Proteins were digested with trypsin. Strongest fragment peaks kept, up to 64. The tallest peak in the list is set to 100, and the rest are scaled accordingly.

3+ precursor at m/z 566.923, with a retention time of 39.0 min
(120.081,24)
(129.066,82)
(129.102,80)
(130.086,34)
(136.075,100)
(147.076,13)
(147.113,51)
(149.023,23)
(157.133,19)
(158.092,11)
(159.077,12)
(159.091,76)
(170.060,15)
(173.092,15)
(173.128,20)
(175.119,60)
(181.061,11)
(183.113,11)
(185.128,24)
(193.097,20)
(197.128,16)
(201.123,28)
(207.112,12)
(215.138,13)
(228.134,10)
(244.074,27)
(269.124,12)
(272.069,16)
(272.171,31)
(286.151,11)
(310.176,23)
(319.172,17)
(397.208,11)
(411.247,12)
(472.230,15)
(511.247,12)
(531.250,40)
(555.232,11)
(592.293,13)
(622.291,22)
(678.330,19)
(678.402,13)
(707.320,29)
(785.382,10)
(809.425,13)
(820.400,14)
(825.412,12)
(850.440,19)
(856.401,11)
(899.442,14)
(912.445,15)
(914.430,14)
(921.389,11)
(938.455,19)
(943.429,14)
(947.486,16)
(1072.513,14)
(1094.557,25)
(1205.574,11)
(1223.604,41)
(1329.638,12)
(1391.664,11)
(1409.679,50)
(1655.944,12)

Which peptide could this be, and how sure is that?
1. EC[Carbamidomethyl]WERPTTQNSYK, probability 0.99

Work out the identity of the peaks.
y1 (147.113), y2 (310.176), y3 (397.208), y4 (511.247), y8 (938.455), y9 (1094.557), y10 (1223.604), y11 (1409.679), y1-H2O (129.102), y1-NH3 (130.086), y2-NH3^2+ (147.076), y11-H2O (1391.664), b2-H2O (272.069), int. WER (472.230), imm(Y) (136.075), imm(W) (159.091)

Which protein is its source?
Tetraspanin (G4VS95), residues 206 to 218.